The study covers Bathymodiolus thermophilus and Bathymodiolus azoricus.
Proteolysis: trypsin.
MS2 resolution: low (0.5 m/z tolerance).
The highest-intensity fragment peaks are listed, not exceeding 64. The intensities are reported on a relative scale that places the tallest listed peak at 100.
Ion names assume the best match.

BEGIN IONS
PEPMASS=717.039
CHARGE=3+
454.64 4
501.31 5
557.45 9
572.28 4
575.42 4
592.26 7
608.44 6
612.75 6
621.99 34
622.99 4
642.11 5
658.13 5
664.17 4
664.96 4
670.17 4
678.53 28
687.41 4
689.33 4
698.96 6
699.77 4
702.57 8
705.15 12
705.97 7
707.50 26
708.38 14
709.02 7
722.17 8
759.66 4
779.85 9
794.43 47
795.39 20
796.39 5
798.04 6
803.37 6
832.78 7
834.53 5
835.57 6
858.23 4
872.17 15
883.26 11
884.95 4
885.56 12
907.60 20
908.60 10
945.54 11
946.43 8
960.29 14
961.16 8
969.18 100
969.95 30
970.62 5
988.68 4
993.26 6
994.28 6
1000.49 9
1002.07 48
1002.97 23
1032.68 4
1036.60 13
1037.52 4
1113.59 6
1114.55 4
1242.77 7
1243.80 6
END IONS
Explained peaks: y6 (707.50), y7 (794.43), y8 (907.60), y9 (1036.60), y16²⁺ (883.26), y18²⁺ (969.18), b9 (885.56), b10 (1000.49), b11 (1113.59), b11²⁺ (557.45), b12 (1242.77), b12²⁺ (621.99), b13²⁺ (678.53), b15²⁺ (779.85), b17²⁺ (872.17), b18²⁺ (945.54), b19²⁺ (1002.07), y18-H2O²⁺ (960.29), y6 isotope (708.38), y7 isotope (795.39), y8 isotope (908.60), y9 isotope (1037.52), b11 isotope (1114.55), b12 isotope (1243.80)
Match: VIGDTGDKVDIELSDNAFIK [99%]
Modifications: none | Elemental formula: C94H153N23O34 | Calculated mass: 2148.0950 Da | Cleavages seen: 12 of 19 | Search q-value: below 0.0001 | Observed mass: 2148.095 Da